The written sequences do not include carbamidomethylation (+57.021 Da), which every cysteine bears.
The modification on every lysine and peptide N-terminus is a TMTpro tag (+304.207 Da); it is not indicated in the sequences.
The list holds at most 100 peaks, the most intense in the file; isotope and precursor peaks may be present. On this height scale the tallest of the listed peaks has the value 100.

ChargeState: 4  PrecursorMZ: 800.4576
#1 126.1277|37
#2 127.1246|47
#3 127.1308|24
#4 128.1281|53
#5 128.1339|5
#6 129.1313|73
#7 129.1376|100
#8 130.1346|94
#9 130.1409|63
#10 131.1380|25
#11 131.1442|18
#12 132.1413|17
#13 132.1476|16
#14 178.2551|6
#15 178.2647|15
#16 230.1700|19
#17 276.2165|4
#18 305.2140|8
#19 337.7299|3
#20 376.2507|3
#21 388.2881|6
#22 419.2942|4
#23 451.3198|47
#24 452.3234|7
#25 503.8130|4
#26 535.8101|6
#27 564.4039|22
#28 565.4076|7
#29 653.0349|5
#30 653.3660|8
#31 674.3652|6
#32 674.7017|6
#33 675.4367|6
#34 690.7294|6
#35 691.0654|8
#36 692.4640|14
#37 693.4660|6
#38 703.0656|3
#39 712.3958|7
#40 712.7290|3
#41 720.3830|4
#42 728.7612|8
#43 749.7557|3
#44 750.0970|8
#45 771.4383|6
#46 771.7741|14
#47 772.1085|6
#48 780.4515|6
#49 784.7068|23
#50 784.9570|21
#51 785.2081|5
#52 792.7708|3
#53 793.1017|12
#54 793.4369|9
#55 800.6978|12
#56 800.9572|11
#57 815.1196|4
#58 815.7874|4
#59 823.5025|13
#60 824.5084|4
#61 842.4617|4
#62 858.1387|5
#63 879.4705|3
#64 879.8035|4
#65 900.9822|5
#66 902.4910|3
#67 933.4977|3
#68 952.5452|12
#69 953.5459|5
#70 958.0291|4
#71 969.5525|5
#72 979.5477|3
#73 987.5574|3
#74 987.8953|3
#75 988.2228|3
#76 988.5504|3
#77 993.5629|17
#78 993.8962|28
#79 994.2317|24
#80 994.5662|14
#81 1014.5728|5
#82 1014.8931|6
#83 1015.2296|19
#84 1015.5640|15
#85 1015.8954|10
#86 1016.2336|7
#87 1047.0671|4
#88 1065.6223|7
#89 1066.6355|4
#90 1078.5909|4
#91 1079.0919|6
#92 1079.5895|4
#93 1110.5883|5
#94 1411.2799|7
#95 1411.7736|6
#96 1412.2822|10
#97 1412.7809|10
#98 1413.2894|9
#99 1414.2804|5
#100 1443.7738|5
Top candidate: AM(+15.99)KDEEKMEILEMQLK
Chance of being right: 95%
Next best: AMKDEEKM(+15.99)EILEMQLK 5%
These differ only in where the modification sits.
Monoisotopic mass: 3197.7856 Da
Precursor error: +4.9 ppm
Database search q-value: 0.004
Protein match: Tropomyosin alpha-4 chain (Tpm4, Q6IRU2)
Neutral mass: 3197.801 Da
Order taken from the database: M2-D4, E5-E9
Peak assignments under the best match: y1 (451.32); y2 (564.40); y3 (692.46); y4 (823.50); y5 (952.55); y6 (1065.62); b1 (376.25); b4++ (535.81); b9+++ (674.37); b11+++ (749.76); b12+++ (792.77); y3-NH3 (675.44); cleaved tag (305.21); tag reporter (126.13); tag reporter (127.12); tag reporter (127.13); tag reporter (128.13); tag reporter (128.13); tag reporter (129.13); tag reporter (129.14); tag reporter (130.13); tag reporter (130.14); tag reporter (131.14); tag reporter (131.14); tag reporter (132.14); tag reporter (132.15); y1 iso1 (452.32); y2 iso1 (565.41); b9+++ iso1 (674.70); y3 iso1 (693.47); b11+++ iso1 (750.10); y4 iso1 (824.51); y5 iso1 (953.55)

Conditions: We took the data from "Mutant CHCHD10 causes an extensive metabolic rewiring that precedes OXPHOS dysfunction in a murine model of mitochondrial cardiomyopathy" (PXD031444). Sample organism: Mus musculus. The sample: material: heart. Enzyme used for proteolysis: trypsin. The measurements used Orbitrap Fusion Lumos as the mass spectrometer and HCD for fragmentation.